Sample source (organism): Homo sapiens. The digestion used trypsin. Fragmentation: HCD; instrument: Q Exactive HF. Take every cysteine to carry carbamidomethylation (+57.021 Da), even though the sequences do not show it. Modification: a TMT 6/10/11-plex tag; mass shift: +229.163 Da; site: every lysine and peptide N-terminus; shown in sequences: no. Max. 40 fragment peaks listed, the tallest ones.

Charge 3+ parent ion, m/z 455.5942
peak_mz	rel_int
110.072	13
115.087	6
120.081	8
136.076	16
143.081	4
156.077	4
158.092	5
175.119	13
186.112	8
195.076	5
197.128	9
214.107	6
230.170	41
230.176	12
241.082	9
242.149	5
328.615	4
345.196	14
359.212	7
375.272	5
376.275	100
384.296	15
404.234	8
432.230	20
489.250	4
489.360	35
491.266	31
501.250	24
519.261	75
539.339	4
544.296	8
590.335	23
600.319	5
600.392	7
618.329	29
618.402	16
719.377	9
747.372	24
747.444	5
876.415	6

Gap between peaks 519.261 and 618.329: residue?
It works out to 99.068, which fits valine (V) (residue mass 99.068).

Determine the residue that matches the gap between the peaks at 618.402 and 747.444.
gap=129.042; residue=glutamate (E); residue mass=129.043

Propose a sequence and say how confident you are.
DSSVEELK (almost certain)

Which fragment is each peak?
376.28,y1
489.36,y2
618.40,y3
747.44,y4
345.20,b1
432.23,b2
519.26,b3
618.33,b4
747.37,b5
876.42,b6
600.39,y3-H2O
501.25,b3-H2O
600.32,b4-H2O
404.23,a2
491.27,a3
590.34,a4
719.38,a5
230.17,intact tag

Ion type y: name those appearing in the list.
y1, y2, y3 and y4.

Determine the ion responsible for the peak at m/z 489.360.
It is y2 at m/z 489.360: the last 2 residues (LK), charge 1+.

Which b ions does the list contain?
b1, b2, b3, b4, b5 and b6.